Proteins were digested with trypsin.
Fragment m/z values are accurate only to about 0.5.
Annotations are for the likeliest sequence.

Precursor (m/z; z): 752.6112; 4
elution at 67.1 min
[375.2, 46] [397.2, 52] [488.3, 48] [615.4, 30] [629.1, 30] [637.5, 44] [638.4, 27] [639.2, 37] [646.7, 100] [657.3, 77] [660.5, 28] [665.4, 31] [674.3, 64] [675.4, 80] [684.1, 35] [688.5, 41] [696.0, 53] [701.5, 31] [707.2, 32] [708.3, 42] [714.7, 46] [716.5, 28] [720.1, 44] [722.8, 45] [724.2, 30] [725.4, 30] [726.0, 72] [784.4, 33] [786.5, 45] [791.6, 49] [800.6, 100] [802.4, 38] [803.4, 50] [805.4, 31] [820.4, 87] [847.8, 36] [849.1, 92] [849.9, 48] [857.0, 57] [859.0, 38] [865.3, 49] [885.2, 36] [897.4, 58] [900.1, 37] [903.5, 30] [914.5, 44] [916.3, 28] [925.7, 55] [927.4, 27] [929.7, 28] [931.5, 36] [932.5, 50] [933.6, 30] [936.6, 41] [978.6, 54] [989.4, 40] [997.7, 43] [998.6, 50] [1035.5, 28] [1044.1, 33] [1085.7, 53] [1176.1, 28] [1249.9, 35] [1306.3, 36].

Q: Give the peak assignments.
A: 397.2 y3 | 657.3 y5 | 820.4 y6 | 978.6 y8 | 786.5 b7 | 800.6 b14²⁺ | 857.0 b15²⁺ | 914.5 b16²⁺ | 1044.1 b19²⁺ | 1176.1 b21²⁺ | 1249.9 b22²⁺ | 1306.3 b23²⁺ | 903.5 y7-H2O or y23³⁺

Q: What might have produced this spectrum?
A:
  NGELEQDYKNTPPILDSDGTYFLYSK: 0.99